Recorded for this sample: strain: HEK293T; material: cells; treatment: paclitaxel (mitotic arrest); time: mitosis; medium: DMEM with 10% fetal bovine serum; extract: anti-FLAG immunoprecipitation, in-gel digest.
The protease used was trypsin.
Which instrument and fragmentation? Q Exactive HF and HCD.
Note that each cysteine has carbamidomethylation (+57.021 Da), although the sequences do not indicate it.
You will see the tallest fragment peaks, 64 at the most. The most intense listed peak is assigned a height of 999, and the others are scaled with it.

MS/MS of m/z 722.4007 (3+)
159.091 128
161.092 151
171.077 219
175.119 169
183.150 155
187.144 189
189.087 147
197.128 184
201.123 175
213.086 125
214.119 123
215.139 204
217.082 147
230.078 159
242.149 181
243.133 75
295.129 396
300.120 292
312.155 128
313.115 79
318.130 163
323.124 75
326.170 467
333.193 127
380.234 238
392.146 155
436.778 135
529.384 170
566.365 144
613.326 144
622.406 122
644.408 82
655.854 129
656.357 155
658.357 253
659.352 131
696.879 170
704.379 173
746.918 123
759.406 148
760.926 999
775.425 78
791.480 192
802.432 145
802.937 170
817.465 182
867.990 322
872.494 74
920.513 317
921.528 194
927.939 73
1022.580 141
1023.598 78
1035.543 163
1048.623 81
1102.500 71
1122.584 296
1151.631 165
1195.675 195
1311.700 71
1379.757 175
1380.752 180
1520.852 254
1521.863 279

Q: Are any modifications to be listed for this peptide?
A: No modification to report.

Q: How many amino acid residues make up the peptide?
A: Peptide length = 18 residues.

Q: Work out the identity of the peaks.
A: 161.092 is a2, 171.077 is b2-H2O, 189.087 is b2, 300.120 is b3-H2O, 318.130 is b3, 326.170 is internal-PLD, 392.146 is internal-EFD, 529.384 is y4, 644.408 is y5, 655.854 is y10^2, 656.357 is y10^2 M+1, 760.926 is y12^2, 791.480 is y6, 817.465 is y13^2, 867.990 is y14^2, 920.513 is y7, 1048.623 is y8, 1195.675 is y9, 1520.852 is y12, 1521.863 is y12 M+1

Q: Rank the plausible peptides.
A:
1. TSELTLPLDFKEFDLLRK | high

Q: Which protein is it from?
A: BTB/POZ domain-containing protein KCTD6 (KCTD6, Q8NC69), residues 74 to 91.

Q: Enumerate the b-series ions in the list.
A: b2 and b3.